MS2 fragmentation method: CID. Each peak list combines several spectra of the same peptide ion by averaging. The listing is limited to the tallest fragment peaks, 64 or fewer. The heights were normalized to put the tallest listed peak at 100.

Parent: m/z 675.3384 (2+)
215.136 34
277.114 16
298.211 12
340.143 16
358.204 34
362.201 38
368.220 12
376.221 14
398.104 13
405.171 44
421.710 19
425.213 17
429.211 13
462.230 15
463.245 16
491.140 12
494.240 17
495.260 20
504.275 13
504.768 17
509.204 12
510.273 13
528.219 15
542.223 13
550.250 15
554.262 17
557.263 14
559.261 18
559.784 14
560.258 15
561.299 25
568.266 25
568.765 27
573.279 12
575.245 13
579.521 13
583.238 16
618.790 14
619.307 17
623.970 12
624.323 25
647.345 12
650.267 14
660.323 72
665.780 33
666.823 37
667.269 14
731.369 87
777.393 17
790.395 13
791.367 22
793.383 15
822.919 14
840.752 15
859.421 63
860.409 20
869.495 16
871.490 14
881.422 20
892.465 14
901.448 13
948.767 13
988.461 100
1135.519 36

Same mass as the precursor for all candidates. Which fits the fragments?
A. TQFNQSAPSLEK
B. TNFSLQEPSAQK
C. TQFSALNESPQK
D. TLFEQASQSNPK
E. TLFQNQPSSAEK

D. b and y ions matched to peaks: 3 for A, 1 for B, 0 for C, 12 for D and 6 for E.

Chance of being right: 0.99
Fragment ions: b2 215.14, int FE 277.11, y3 358.20, b3 362.20, int FEQ 405.17, y8-17^2+ 421.71, y10-18^2+ 559.26, y10^2+ 568.27, y10^2+ isotope 568.77, y5 573.28, b5 619.31, y6 660.32, precursor-17^2+ 666.82, y7 731.37, b7 777.39, y8 859.42, y9 988.46, y10 1135.52